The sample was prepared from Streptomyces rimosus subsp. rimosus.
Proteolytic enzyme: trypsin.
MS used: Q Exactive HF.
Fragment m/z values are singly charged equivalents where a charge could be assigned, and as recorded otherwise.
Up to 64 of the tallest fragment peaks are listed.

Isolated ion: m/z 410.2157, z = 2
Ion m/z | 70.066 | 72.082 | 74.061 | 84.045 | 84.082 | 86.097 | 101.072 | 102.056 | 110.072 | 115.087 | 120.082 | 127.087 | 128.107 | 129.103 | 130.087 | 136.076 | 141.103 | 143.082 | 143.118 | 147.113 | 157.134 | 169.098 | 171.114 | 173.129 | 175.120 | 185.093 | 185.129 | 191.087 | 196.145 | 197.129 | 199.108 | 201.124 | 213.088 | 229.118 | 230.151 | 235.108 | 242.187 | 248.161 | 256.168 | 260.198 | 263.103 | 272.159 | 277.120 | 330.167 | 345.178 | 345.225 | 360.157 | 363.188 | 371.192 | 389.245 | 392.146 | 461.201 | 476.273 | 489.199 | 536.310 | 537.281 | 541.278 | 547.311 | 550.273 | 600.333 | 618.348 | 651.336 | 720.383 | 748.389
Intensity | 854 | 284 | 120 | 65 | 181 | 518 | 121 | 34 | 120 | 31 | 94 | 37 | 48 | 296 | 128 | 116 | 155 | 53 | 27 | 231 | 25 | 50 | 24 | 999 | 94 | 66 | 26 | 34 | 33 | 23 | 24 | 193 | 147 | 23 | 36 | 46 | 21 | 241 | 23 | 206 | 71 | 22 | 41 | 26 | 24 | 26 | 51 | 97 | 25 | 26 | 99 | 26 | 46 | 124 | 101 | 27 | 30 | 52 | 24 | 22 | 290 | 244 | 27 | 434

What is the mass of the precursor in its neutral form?
The m/z less the proton mass (1.00728), all multiplied by 2, is 818.417 Da.

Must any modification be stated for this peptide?
No modification to report.

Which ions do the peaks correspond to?
Imm-P at 70.066, Imm-E-H2O at 84.045, Imm-K-NH3 at 84.082, Imm-L/I at 86.097, Imm-E at 102.056, Imm-F at 120.082, y1-H2O at 129.103, y1-NH3 at 130.087, a2 at 141.103, y1 at 147.113, b2 at 169.098, y2-H2O at 242.187, y2 at 260.198, int. PDF at 360.157, y3 at 389.245, int. DFE at 392.146, int. PDFE at 489.199, y4 at 536.310, y5 at 651.336, y6 at 748.389

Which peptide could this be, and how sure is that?
APDFELK (confidence 0.99)

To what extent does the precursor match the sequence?
The error is -0.7 ppm, given a calculated m/z of 410.2160.

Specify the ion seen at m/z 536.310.
Assignment for m/z 536.310: y4, i.e. the last 4 residues (FELK), charge 1+.

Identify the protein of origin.
Peroxiredoxin (SRIMR7_28275, A0ABY3Z6V8), residues 9 to 15.

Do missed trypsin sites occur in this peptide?
Zero missed sites.